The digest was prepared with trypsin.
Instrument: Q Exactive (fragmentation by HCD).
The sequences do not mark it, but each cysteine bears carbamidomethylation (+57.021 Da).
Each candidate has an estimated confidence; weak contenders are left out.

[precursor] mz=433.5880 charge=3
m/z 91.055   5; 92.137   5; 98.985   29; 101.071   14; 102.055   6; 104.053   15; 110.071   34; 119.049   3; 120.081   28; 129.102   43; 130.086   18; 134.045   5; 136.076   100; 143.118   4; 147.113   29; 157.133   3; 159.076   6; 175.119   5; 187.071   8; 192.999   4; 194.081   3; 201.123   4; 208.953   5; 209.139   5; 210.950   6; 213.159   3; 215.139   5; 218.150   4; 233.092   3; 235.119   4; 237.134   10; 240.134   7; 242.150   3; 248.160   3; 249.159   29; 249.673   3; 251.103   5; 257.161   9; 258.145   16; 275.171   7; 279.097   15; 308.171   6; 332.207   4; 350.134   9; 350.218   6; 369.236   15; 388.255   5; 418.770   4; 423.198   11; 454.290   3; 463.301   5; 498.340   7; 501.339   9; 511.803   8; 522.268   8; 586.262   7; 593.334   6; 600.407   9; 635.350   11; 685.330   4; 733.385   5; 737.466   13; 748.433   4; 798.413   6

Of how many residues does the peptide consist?
11 amino acid residues.

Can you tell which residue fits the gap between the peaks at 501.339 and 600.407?
The difference is 99.068, which corresponds to valine (V), residue mass 99.068.

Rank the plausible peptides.
LYDAVHVLIQK
Match probability: 99%
Competing matches: none found

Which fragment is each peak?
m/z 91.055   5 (?); 92.137   5 (?); 98.985   29 (?); 101.071   14 (Imm-Q); 102.055   6 (?); 104.053   15 (?); 110.071   34 (Imm-H); 119.049   3 (?); 120.081   28 (?); 129.102   43 (y1-H2O); 130.086   18 (y1-NH3); 134.045   5 (?); 136.076   100 (Imm-Y); 143.118   4 (?); 147.113   29 (y1); 157.133   3 (?); 159.076   6 (int DA-CO); 175.119   5 (?); 187.071   8 (int DA); 192.999   4 (?); 194.081   3 (?); 201.123   4 (?); 208.953   5 (?); 209.139   5 (int VH-CO); 210.950   6 (?); 213.159   3 (int VL); 215.139   5 (?); 218.150   4 (?); 233.092   3 (?); 235.119   4 (?); 237.134   10 (int VH); 240.134   7 (?); 242.150   3 (int IQ); 248.160   3 (?); 249.159   29 (a2); 249.673   3 (?); 251.103   5 (int YD-CO); 257.161   9 (y2-H2O); 258.145   16 (y2-NH3); 275.171   7 (y2); 279.097   15 (int YD); 308.171   6 (int AVH); 332.207   4 (?); 350.134   9 (int YDA); 350.218   6 (int HVL); 369.236   15 (y6 2+); 388.255   5 (y3); 418.770   4 (y7 2+); 423.198   11 (int DAVH); 454.290   3 (y8 2+); 463.301   5 (int HVLI); 498.340   7 (?); 501.339   9 (y4); 511.803   8 (y9 2+); 522.268   8 (?); 586.262   7 (?); 593.334   6 (y10 2+); 600.407   9 (y5); 635.350   11 (?); 685.330   4 (?); 733.385   5 (?); 737.466   13 (y6); 748.433   4 (?); 798.413   6 (b7)